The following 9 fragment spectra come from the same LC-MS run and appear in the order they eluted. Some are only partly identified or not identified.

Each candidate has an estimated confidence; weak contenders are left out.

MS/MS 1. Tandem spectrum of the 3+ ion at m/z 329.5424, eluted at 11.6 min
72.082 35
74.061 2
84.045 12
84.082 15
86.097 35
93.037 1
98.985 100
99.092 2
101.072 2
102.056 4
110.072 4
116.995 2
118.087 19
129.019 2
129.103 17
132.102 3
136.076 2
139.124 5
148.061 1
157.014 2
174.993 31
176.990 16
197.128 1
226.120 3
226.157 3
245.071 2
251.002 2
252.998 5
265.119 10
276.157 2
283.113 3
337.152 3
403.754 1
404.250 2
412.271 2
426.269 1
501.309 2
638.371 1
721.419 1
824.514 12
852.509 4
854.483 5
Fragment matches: nothing assigned
Proposed sequence: no peptide assigned

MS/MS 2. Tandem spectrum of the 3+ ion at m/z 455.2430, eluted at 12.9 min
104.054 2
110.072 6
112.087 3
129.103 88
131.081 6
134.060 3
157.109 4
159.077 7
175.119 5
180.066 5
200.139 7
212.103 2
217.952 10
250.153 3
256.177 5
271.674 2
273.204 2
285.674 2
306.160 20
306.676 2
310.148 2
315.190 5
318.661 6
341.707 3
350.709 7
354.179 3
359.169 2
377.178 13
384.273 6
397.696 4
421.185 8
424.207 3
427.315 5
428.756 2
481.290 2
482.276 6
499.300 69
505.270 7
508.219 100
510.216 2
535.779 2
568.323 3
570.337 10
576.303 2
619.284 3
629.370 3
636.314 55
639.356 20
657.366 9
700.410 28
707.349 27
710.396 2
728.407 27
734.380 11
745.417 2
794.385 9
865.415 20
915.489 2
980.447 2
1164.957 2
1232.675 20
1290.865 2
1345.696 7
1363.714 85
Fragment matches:
- 508.219: y4
- 1363.714: precursor
- 499.300: b4
- 636.314: y5
- 700.410: a7
- 707.349: y6
- 728.407: b7
- 865.415: y8
- 306.160: y2
- 639.356: b6-18
- 570.337: b5
- 794.385: y7
- 657.366: b6
- 421.185: y3
- 200.139: internal AK
- 159.077: internal AS
- 131.081: internal AS-28
- 318.661: y5(2+)
- 384.273: b3
- 482.276: b4-17
- 256.177: b2
- 397.696: y7(2+)
- 112.087: immonium R-17
- 619.284: y5-17
- 354.179: y6(2+)
- 250.153: b4(2+)
- 629.370: a6
- 424.207: y8-18(2+)
- 285.674: b5(2+)
- 710.396: b7-18
- 428.756: b8(2+)
- 980.447: y9
- 104.054: immonium M
- 310.148: y5-17(2+)
- 359.169: internal SDR
- 481.290: b4-18
Proposed sequence: RVKDASAKSDRM, probability 0.99
Modifications: none
Bond coverage: 9 of 11
Taxon: Homo sapiens

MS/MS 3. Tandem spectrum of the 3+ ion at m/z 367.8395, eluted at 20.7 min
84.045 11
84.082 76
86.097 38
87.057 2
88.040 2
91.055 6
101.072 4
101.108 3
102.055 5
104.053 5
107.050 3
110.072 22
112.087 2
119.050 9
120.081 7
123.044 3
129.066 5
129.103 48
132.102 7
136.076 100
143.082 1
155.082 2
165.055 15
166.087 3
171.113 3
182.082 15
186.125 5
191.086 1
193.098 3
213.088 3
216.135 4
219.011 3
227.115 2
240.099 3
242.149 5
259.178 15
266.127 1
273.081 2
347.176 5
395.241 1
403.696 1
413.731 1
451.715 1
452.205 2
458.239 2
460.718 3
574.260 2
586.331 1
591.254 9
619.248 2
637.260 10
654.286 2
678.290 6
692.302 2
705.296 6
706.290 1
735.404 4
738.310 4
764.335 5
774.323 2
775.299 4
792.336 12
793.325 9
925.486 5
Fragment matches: nothing assigned
Proposed sequence: no reliable match

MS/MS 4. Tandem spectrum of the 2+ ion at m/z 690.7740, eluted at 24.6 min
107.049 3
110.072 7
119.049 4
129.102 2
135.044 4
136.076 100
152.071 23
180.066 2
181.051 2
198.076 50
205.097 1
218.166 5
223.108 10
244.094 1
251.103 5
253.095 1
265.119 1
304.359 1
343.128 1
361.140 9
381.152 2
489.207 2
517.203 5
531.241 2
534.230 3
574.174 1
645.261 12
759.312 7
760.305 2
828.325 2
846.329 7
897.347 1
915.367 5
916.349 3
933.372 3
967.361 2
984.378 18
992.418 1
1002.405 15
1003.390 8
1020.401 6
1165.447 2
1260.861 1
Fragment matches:
- 136.076: immonium Y
- 1002.405: b9-18
- 645.261: b5
- 361.140: y6
- 1003.390: b9-17
- 759.312: b6
- 846.329: b7
- 1020.401: b9
- 517.203: y8-18
- 915.367: b8-18
- 534.230: internal QNQY
- 916.349: b8-17
- 933.372: b8
- 828.325: b7-18
Proposed sequence: [Gln->pyro-Glu]-QQNQYNSSSGGGGGG, probability 0.75; else something else, probability 0.25

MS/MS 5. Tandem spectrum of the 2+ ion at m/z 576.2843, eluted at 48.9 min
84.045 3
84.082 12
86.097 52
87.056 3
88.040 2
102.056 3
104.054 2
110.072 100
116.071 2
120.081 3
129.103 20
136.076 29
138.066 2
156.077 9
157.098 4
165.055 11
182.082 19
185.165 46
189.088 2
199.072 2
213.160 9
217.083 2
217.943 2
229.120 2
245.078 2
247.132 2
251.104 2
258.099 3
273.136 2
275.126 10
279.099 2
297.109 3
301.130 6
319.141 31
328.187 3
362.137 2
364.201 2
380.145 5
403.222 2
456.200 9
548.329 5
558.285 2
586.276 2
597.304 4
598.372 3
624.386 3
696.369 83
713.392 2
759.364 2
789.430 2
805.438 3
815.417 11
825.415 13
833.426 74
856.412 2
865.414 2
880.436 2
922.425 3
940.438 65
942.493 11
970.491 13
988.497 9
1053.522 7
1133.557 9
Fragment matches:
- 110.072: immonium H
- 696.369: b6
- 833.426: b7
- 86.097: immonium L/I
- 319.141: y2
- 136.076: immonium Y
- 182.082: y1
- 970.491: b8
- 942.493: a8
- 815.417: b7-18
- 275.126: internal HH
- 456.200: y3
- 301.130: y2-18
- 84.045: a1
- 805.438: a7
- 364.201: b3-17
- 88.040: immonium D
- 247.132: internal HH-28
Proposed sequence: [Gln->pyro-Glu]-QLRISDHHY, probability 0.90
Modifications: cyclisation to pyroglutamate on the N-terminus
Bond coverage: 3 of 8
Taxon: Homo sapiens

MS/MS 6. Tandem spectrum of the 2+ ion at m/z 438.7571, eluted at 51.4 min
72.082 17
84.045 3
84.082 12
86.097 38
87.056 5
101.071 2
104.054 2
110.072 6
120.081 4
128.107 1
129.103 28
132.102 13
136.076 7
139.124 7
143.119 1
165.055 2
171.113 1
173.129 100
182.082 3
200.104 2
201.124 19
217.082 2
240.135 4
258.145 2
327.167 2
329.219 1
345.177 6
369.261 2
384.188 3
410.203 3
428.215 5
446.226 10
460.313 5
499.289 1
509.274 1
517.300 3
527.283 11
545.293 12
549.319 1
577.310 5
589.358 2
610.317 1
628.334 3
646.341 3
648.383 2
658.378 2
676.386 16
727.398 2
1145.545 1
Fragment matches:
- 173.129: a2
- 86.097: immonium L/I
- 201.124: b2
- 72.082: immonium V
- 676.386: y6
- 132.102: y1
- 84.082: immonium K-17
- 545.293: b5
- 527.283: b5-18
- 446.226: internal SEKT
- 345.177: internal SEK
- 460.313: y4
- 240.135: internal EK-18
- 646.341: b6
- 517.300: a5
- 628.334: b6-18
- 84.045: immonium E-18
- 658.378: y6-18
- 727.398: b7-18
- 327.167: internal SEK-18
- 217.082: internal SE
- 589.358: y5
- 258.145: internal EK
- 329.219: internal KTV
Proposed sequence: LSSEKTVL, probability 0.55; else SLSEKTVL, probability 0.30
The fragments do not clearly separate these candidates.

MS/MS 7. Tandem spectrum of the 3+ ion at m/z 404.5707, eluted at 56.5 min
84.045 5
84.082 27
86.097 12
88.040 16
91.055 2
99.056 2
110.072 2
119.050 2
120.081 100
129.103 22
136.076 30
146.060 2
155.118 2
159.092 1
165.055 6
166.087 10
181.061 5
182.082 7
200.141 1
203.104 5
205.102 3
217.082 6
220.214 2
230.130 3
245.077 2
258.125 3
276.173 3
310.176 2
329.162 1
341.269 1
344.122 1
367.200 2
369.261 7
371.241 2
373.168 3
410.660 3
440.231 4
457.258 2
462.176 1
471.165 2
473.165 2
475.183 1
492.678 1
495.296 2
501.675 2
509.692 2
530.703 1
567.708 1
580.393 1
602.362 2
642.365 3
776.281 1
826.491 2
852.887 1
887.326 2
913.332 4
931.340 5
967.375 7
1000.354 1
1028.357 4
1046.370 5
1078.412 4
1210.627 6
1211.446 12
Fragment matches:
- 120.081: immonium F
- 136.076: immonium Y
- 84.082: immonium K-17
- 86.097: immonium L/I
- 182.082: y1
- 440.231: b4-17
- 642.365: y5
- 258.125: internal AW
- 276.173: internal FK
- 230.130: internal AW-28
- 457.258: b4
- 826.491: y7
- 495.296: y4
- 367.200: y3
- 310.176: y2
- 329.162: internal AWA
- 159.092: immonium W
- 200.141: b2
Proposed sequence: KAWAIFKGKY, probability 0.99
Modifications: none
Bond coverage: 8 of 9
Taxon: Homo sapiens

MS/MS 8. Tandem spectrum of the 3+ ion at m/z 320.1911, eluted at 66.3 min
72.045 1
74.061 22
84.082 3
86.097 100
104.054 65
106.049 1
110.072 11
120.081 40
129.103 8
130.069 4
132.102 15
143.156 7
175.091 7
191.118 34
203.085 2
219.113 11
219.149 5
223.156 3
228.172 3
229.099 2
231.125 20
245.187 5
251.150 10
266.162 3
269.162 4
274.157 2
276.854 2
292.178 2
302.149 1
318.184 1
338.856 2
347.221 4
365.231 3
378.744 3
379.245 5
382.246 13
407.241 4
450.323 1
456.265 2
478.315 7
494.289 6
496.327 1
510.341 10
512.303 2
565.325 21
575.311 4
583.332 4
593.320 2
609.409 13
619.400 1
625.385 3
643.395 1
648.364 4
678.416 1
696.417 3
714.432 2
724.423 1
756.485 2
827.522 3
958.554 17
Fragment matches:
- 86.097: immonium L/I
- 104.054: immonium M
- 120.081: immonium F
- 191.118: internal AF-28
- 958.554: precursor
- 132.102: y1
- 382.246: y3
- 609.409: y5
- 219.113: internal AF
- 110.072: immonium H
- 251.150: internal HL
- 510.341: y4
- 478.315: internal VKHL
- 175.091: a2
- 245.187: y2
- 379.245: internal KHL
- 827.522: y7
- 365.231: internal VKH
- 378.744: y6(2+)
- 223.156: internal HL-28
- 228.172: internal VK
- 84.082: immonium K-17
- 266.162: internal KH
- 203.085: b2
- 512.303: internal FVKH
- 756.485: y6
- 318.184: internal AFV
Proposed sequence: MAFVKHLL, probability 0.85; else AFMVKHLL, probability 0.10
The fragments do not clearly separate these candidates.
Modifications: none
Bond coverage: 7 of 7
Taxon: Homo sapiens

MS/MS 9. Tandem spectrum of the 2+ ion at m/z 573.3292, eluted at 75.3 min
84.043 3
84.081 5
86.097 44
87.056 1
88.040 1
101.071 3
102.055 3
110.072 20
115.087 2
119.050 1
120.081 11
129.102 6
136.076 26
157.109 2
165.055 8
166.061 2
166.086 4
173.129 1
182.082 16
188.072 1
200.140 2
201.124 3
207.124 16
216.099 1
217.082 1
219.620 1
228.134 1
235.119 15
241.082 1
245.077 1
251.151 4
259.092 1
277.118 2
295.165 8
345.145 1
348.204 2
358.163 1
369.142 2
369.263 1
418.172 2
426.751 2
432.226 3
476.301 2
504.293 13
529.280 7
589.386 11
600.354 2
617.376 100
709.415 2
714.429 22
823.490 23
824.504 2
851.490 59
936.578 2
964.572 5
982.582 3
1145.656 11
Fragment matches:
- 617.376: b5
- 851.490: b7
- 86.097: immonium L/I
- 136.076: immonium Y
- 823.490: a7
- 714.429: b6
- 110.072: immonium H
- 207.124: internal PH-28
- 182.082: y1
- 235.119: internal PH
- 504.293: b4
- 589.386: a5
- 295.165: y2
- 529.280: y4
- 964.572: b8
- 251.151: internal HL
- 432.226: y3
- 348.204: internal LPH
- 936.578: a8
- 600.354: b5-17
- 476.301: a4
Proposed sequence: RYALLPHLY, probability 0.99
Modifications: none
Bond coverage: 5 of 8
Taxon: Homo sapiens

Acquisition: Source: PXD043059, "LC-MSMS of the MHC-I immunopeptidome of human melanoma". Sample: Homo sapiens. Recorded for this sample: extract: MHC class I immunoprecipitated peptides. Enzyme field: none; sample not digested. Instrument | orbitrap.